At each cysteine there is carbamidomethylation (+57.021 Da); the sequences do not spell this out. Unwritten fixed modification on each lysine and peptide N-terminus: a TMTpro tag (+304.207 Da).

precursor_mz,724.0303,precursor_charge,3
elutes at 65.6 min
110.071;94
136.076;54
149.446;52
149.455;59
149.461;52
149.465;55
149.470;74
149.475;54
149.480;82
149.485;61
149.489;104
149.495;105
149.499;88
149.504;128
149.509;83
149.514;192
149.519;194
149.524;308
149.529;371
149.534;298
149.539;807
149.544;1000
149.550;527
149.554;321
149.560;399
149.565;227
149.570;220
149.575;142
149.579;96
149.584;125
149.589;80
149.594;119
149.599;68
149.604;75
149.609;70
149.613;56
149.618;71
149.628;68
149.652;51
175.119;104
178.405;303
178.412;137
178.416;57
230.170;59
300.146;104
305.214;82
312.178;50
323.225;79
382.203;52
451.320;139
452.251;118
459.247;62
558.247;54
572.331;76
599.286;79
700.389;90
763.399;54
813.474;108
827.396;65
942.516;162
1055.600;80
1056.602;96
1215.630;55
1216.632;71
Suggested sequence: M[Oxidation]M[Oxidation]LDQCLELQLFHR
Posterior probability: 0.90
Also possible: none
Mods: oxidation on M1 and oxidation on M2; Explained intensity: 15%; Bond coverage: 12 of 13; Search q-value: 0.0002; Stretches of unproven order: L3-D4
Fragment matches:
* 110.07 = H immonium
* 175.12 = y1
* 305.21 = cleaved tag
* 312.18 = y2
* 452.25 = b1
* 459.25 = y3
* 572.33 = y4
* 599.29 = b2
* 700.39 = y5
* 763.40 = b4-CH4SO
* 813.47 = y6
* 827.40 = b4
* 942.52 = y7
* 1055.60 = y8
* 1056.60 = y8 iso1
* 1215.63 = y9
* 1216.63 = y9 iso1

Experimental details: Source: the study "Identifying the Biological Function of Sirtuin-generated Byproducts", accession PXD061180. The origin of the sample is Homo sapiens. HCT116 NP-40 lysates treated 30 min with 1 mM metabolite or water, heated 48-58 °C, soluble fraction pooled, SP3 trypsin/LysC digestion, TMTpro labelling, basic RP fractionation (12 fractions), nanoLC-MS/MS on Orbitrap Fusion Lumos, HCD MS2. Sample conditions: strain: HCT116; material: cell lysate; extract: soluble fraction after 48-58 °C heat gradient; multiplexed treatments: water control, O-acetyl-ADP-ribose, ADP-ribose, nicotinamide, NAD, AMP (1 mM each). The digestion used trypsin. The instrument was Orbitrap Fusion Lumos, and the fragmentation method was HCD.